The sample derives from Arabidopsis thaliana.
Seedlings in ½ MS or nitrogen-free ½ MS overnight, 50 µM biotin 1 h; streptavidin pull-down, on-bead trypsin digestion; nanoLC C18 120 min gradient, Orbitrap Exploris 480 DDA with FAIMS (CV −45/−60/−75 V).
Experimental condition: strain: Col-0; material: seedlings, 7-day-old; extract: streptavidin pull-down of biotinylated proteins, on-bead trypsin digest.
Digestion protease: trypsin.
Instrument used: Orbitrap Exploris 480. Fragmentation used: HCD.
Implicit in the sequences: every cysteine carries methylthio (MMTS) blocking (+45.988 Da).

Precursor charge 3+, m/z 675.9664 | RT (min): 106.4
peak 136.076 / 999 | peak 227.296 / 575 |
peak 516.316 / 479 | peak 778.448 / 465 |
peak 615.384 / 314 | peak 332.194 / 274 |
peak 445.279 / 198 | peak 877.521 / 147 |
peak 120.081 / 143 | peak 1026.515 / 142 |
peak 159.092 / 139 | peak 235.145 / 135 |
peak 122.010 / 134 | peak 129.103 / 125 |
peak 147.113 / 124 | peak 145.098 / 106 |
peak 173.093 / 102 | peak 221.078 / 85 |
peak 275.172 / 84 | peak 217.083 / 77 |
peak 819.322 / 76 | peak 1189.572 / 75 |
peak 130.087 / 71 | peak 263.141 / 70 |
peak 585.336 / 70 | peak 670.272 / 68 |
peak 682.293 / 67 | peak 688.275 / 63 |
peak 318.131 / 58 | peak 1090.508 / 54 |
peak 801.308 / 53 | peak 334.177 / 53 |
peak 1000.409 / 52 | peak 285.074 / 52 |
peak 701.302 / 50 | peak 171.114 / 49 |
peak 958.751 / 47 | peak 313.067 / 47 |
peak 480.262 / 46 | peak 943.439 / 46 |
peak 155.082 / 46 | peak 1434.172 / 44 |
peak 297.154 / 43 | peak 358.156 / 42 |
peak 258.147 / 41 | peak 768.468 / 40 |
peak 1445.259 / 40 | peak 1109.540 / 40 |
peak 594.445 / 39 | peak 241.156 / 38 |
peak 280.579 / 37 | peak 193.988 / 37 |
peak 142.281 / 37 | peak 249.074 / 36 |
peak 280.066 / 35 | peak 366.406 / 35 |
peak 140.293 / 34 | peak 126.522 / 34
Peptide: ATSESETMYCVYVAIGQK [fairly confident]
Mods: only the fixed ones
Elemental formula: C86H136N20O30S3
Theoretical neutral mass: 2024.8893 Da
Precursor mass error: -5.9 ppm
Matched intensity: 68%
Bond coverage: 11 of 17
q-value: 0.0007
Neutral mass: 2024.877 Da
Fragment assignments:
y1	147.113
y2	275.172
y3	332.194
y4	445.279
y5	516.316
y6	615.384
y7	778.448
y8	877.521
y9	1026.515
y10	1189.572
b2	173.093
y1-H2O	129.103
y1-NH3	130.087
y2-NH3	258.147
b2-H2O	155.082
b7-H2O	688.275
b8-H2O	819.322
a2	145.098
int(VA)	171.114
int(SE)	217.083
int(CV-CO)	221.078
int(VY-CO)	235.145
int(CV)	249.074
int(VY)	263.141
int(YC-CO)	285.074
int(YC)	313.067
int(TSE)	318.131
int(YVA)	334.177
imm Y	136.076